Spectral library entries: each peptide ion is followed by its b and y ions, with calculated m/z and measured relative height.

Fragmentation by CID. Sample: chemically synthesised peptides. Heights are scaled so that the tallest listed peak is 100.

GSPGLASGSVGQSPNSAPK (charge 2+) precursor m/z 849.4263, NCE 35
244.166 2 y2+
315.203 2 y3+
402.235 1 y4+
412.219 3 b5+
483.256 3 b6+
570.288 2 b7+
613.330 13 y6+
627.310 2 b8+
700.362 25 y7+
714.342 3 b9+
777.400 100 y17++
813.410 9 b10+
828.421 5 y8+
870.432 2 b11+
885.442 38 y9+
984.511 10 y10+
998.490 11 b12+
1071.543 7 y11+
1085.522 7 b13+
1128.564 14 y12+
1215.596 19 y13+
1286.634 12 y14+
1383.650 2 b16+
1454.687 9 b17+
1456.739 1 y16+

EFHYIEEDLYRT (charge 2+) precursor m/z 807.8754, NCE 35
276.167 6 y2+
277.118 2 b2+
410.187 2 b6++
414.177 32 b3+
439.230 12 y3+
463.217 2 y7++
474.709 2 b7++
532.222 3 b8++
552.314 29 y4+
577.241 21 b4+
601.290 6 y9++
667.341 17 y5+
669.820 100 y10++
670.296 51 b10++
690.325 23 b5+
743.354 26 y11++
748.346 79 b11++
796.384 16 y6+
819.367 7 b6+
925.426 75 y7+
948.410 7 b7+
1038.510 76 y8+
1063.437 13 b8+
1176.521 6 b9+
1201.573 66 y9+
1338.632 4 y10+
1339.584 8 b10+

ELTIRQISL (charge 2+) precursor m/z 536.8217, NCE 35
219.134 100 y2+
243.134 11 b2+
308.692 1 y5++
332.218 7 y3+
344.182 5 b3+
371.216 2 b6++
415.758 16 y7++
427.758 10 b7++
457.266 24 b4+
460.277 7 y4+
471.274 50 b8++
472.300 26 y8++
613.367 9 b5+
616.378 46 y5+
729.462 17 y6+
741.425 10 b6+
830.509 45 y7+
854.509 95 b7+
941.541 10 b8+

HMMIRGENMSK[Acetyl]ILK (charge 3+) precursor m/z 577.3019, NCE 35
260.197 4 y2+
269.107 13 b2+
335.170 2 b5++
373.281 2 y3+
400.147 1 b3+
428.202 3 b7++
485.223 3 b8++
502.776 1 y8++
513.231 3 b4+
531.287 1 y9++
543.386 1 y4+
550.744 5 b9++
594.260 8 b10++
609.337 2 y10++
630.419 3 y5+
665.879 13 y11++
679.312 23 b11++
726.354 2 b6+
731.399 68 y12++
735.854 33 b12++
761.459 1 y6+
792.396 13 b13++
796.920 100 y13++
875.502 3 y7+
1061.566 1 y9+

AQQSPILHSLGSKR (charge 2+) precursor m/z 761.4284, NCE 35
303.214 2 y2+
328.162 5 b3+
390.246 4 y3+
392.725 1 y7++
415.194 9 b4+
447.267 19 y4+
449.267 2 y8++
505.809 1 y9++
512.246 2 b5+
554.335 29 y10++
560.352 16 y5+
597.851 27 y11++
610.325 6 b12++
625.330 6 b6+
647.383 61 y6+
661.881 19 y12++
674.373 2 b13++
725.910 8 y13++
738.414 15 b7+
784.442 79 y7+
875.473 27 b8+
897.526 44 y8+
962.505 9 b9+
1010.611 9 y9+
1075.589 12 b10+
1107.663 100 y10+
1132.611 4 b11+
1194.695 35 y11+
1219.643 4 b12+
1322.754 16 y12+
1347.738 24 b13+

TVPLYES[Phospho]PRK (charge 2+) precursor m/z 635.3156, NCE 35
201.123 1 b2+
400.267 2 y3+
486.731 80 y7++
535.258 100 y8++
567.265 2 y4+
696.308 1 y5+
859.371 2 y6+
972.455 2 y7+
1069.508 6 y8+

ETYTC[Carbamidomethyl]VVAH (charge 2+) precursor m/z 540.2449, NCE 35
156.077 3 y1+
213.129 4 y4++
227.114 30 y2+
326.182 100 y3+
343.668 14 y6++
394.161 4 b3+
425.251 90 y4+
475.724 11 y8++
495.209 17 b4+
585.281 79 y5+
655.239 1 b5+
686.329 52 y6+
754.308 3 b6+
849.392 20 y7+
853.376 2 b7+
924.413 3 b8+

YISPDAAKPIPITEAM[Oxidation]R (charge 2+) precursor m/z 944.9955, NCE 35
364.187 2 b3+
393.191 3 y3+
522.234 1 y4+
528.790 1 b10++
576.266 4 b5+
577.316 2 b11++
586.329 4 y10++
623.282 3 y5+
647.304 7 b6+
657.366 5 y12++
684.382 2 b13++
714.879 3 y13++
718.341 16 b7+
763.406 33 y14++
806.922 34 y15++
833.419 26 y7+
846.436 14 b8+
857.940 2 b16++
863.464 3 y16++
1043.555 100 y9+
1056.572 11 b10+
1171.650 17 y10+
1242.688 13 y11+
1266.709 4 b12+
1313.725 9 y12+
1496.800 4 b14+
1525.804 2 y14+
1714.872 2 b16+

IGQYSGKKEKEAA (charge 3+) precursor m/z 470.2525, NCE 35
171.113 3 b2+
299.171 2 b3+
430.745 1 y8++
547.272 3 y5+
555.793 17 y10++
560.311 1 b10++
619.822 26 y11++
624.833 1 b11++
648.333 100 y12++
660.351 2 b12++
675.367 1 y6+

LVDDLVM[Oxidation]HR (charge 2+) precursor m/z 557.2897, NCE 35
175.119 20 y1+
213.160 19 b2+
312.178 19 y2+
328.187 11 b3+
336.187 7 y5++
393.700 24 y6++
443.214 26 b4+
451.213 100 y7++
459.213 50 y3+
470.234 6 b8++
500.748 37 y8++
655.366 7 b6+
671.366 37 y5+
786.393 26 y6+
802.401 4 b7+
901.420 100 y7+
939.460 35 b8+
1000.488 4 y8+

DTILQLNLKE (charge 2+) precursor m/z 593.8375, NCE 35
217.082 7 b2+
276.155 33 y2+
330.166 23 b3+
389.239 20 y3+
429.258 2 y7++
443.250 29 b4+
485.800 24 y8++
503.282 31 y4+
520.311 45 b9++
536.324 18 y9++
571.309 53 b5+
616.366 21 y5+
684.393 46 b6+
744.425 36 y6+
798.436 19 b7+
857.509 46 y7+
911.520 100 b8+
970.593 13 y8+
1039.615 61 b9+